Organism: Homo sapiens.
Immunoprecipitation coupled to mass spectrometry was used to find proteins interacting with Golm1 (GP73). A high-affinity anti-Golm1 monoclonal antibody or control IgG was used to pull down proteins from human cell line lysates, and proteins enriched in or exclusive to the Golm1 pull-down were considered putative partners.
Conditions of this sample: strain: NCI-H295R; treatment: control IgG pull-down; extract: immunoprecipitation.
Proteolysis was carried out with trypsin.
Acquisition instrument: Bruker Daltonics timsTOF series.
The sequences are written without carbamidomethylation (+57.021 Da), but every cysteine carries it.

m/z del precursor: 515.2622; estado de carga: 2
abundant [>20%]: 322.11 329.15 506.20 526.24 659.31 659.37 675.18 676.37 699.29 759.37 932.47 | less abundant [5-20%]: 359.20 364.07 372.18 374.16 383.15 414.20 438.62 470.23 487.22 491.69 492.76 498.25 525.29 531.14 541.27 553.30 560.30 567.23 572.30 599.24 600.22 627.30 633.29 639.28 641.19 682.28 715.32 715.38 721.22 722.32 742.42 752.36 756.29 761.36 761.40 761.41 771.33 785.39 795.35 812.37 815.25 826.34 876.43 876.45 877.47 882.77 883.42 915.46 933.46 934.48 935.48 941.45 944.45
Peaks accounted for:
internal NDIA: 414.20
b5: 470.23
y5: 560.30
y6: 659.37
b7-NH3: 682.28
b7: 699.29
y7-H2O: 742.42
b8-NH3: 795.35
b8: 812.37
b9: 883.42
y9-NH3: 915.46
y9: 932.47
Likeliest peptide: PGDTVNDIAK, probability 0.99
Mods: none; Theoretical neutral mass: 1028.5138 Da; Precursor mass error: -3.9 ppm; Matched intensity: 29%; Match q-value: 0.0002; Taxon: Staphylococcus aureus